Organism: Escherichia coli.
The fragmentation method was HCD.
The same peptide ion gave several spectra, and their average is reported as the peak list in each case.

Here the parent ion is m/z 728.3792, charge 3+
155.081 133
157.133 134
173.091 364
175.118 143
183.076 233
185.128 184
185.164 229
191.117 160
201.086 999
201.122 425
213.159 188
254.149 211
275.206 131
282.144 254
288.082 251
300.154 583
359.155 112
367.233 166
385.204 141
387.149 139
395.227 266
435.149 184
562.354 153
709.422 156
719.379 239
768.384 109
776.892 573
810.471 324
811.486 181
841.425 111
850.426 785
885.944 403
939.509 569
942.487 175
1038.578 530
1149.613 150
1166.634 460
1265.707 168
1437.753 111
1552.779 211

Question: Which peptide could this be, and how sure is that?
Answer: EAVLAFN(deam)GDVQVETFSSLKK [almost certain]

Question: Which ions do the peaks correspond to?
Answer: 201.086 b2; 850.426 y15(2+); 300.154 b3; 776.892 y14(2+); 939.509 y8; 1038.578 y9; 1166.634 y10; 201.122 internal SL; 885.944 y16(2+); 173.091 a2; 810.471 y7; 395.227 b4-H2O; 282.144 b3-H2O; 288.082 internal N(deam)GD; 719.379 y13(2+); 183.076 b2-H2O; 185.164 internal VL-CO; 1552.779 y14; 213.159 internal VL; 185.128 internal LA; 435.149 internal FN(deam)GD; 811.486 y7+i; 942.487 y17(2+); 1265.707 y11; 709.422 y6; 562.354 y5; 1149.613 y10-NH3; 387.149 internal N(deam)GDV; 157.133 internal LA-CO; 275.206 y2; 841.425 y15-H2O(2+); 1437.753 y13; 768.384 y14-NH3(2+)

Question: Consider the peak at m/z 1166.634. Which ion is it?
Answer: m/z: 1166.634 | Ion: y10 | Description: the last 10 residues (QVETFSSLKK), charge 1+

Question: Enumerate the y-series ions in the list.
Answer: y2, y5, y6, y7, y8, y9, y10, y11, y13, y14, y15, y16 and y17.